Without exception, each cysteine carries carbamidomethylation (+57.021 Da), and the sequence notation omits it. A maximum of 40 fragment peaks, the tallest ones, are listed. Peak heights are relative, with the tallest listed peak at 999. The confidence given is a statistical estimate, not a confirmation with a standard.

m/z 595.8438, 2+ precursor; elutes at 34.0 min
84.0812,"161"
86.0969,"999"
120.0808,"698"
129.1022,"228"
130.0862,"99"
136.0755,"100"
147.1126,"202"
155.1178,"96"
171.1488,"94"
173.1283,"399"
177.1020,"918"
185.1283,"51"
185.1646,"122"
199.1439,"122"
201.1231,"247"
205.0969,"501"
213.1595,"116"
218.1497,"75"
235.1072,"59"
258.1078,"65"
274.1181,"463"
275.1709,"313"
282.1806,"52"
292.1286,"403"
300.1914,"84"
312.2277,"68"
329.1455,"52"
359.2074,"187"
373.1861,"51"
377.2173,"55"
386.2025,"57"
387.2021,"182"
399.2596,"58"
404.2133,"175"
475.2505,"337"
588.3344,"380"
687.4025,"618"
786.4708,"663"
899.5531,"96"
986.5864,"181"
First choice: GFSIVVIAEGAK
Certainty: firm
Mass error: +2.0 ppm
Share of listed intensity explained: 91%
Bonds covered: 10 of 11
From protein: 6-phosphofructokinase (COPRO5265_0668, B5Y8B9)
Residues: 212-223
Taxon: Coprothermobacter proteolyticus
Observed mass: 1189.673 Da
Order not fixed by the main ion series: G1-F2
Fragment matches:
  84.0812 immonium K-NH3
  86.0969 immonium L/I
  120.0808 immonium F
  129.1022 y1-H2O
  130.0862 y1-NH3
  147.1126 y1
  171.1488 VV-CO internal
  177.1020 a2
  185.1283 IA internal
  185.1646 IV-CO internal
  199.1439 VV internal
  201.1231 y2-NH3
  205.0969 b2
  213.1595 IV internal
  218.1497 y2
  235.1072 FS internal
  258.1078 AEG internal
  274.1181 b3-H2O
  275.1709 y3
  282.1806 SIV-H2O internal
  292.1286 b3
  300.1914 SIV internal
  312.2277 IVV internal
  329.1455 AEGA internal
  386.2025 y4-H2O
  387.2021 b4-H2O
  399.2596 SIVV internal
  404.2133 y4
  475.2505 y5
  588.3344 y6
  687.4025 y7
  786.4708 y8
  899.5531 y9
  986.5864 y10

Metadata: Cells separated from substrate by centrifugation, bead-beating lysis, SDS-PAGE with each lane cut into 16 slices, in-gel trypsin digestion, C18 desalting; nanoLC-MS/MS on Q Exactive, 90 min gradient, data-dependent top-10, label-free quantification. The sample: organism: SEM1b microbial consortium (Ruminiclostridium thermocellum, Coprothermobacter proteolyticus, Methanothermobacter thermautotrophicus and others); material: cells from culture; medium: spruce cellulose medium; time: 13 h. Cleaved with trypsin. Spectra from Q Exactive, fragmentation method HCD.